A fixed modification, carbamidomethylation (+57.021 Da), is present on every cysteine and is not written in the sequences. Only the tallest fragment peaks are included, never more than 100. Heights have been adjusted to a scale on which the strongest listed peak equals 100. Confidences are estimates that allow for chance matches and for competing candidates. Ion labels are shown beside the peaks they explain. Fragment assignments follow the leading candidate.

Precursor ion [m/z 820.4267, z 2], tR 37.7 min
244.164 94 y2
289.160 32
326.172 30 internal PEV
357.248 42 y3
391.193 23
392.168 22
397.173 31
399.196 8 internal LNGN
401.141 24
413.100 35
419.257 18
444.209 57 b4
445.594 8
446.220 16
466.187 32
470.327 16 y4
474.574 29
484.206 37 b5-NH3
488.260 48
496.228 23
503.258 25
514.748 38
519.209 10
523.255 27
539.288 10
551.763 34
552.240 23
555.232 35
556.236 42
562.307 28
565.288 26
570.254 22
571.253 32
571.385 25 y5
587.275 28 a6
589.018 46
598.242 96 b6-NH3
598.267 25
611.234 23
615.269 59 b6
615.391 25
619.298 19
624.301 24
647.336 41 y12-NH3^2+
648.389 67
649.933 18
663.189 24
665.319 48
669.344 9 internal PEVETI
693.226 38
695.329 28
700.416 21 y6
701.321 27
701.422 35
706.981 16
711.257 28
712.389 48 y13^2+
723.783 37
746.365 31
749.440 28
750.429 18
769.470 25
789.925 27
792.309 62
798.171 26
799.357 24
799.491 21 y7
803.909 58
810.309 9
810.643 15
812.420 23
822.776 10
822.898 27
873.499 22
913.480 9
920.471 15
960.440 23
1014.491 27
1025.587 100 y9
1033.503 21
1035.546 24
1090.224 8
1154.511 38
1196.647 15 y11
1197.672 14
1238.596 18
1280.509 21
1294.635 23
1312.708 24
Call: DTLNGNPEVETIIPK
Probability correct: 99%
Mass error: -4.6 ppm
Matched intensity: 28%
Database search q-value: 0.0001
Observed mass: 1638.839 Da
Residues the ladder does not order: D1-T2, L3-N4, G5-N6, P7-E8, P14-K15

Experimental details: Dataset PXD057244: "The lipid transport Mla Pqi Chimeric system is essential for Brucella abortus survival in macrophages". Species of origin: Brucella abortus. Recorded for this sample: material: cell lysate; extract: Strep-tag affinity pull-down of MpcA (MagStrep XT beads). The digesting enzyme was trypsin. MS/MS acquired on timsTOF Pro.